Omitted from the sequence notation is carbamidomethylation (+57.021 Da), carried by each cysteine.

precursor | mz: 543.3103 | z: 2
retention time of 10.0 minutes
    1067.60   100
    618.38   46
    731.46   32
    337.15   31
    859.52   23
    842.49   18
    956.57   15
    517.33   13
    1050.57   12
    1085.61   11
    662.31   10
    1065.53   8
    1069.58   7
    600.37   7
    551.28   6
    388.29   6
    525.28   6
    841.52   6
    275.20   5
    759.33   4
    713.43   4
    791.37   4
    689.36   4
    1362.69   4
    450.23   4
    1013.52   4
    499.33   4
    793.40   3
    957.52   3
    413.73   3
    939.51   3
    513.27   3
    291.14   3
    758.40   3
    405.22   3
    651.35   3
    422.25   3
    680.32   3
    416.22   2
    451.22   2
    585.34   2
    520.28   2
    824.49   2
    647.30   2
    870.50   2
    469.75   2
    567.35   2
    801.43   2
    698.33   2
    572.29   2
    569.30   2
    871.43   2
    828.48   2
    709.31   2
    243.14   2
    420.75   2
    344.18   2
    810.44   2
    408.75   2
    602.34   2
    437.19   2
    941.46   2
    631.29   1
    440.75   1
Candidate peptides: {"EPQLTELKK": "99%"}
Molecular formula: C48H84N12O16
Neutral mass: 1084.606 Da
Fragment ions: 275.20 [y2], 388.29 [y3], 517.33 [y4], 618.38 [y5], 731.46 [y6], 859.52 [y7], 956.57 [y8], 569.30 [b5], 698.33 [b6], 939.51 [b8], 499.33 [y4-H2O], 600.37 [y5-H2O], 841.52 [y7-H2O], 842.49 [y7-NH3], 337.15 [b3-H2O], 450.23 [b4-H2O], 451.22 [b4-NH3], 551.28 [b5-H2O], 680.32 [b6-H2O], 793.40 [b7-H2O], 1085.61 [precursor], 344.18 [int. LTE]

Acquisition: The peptides result from digestion with trypsin. Acquired on timsTOF Pro.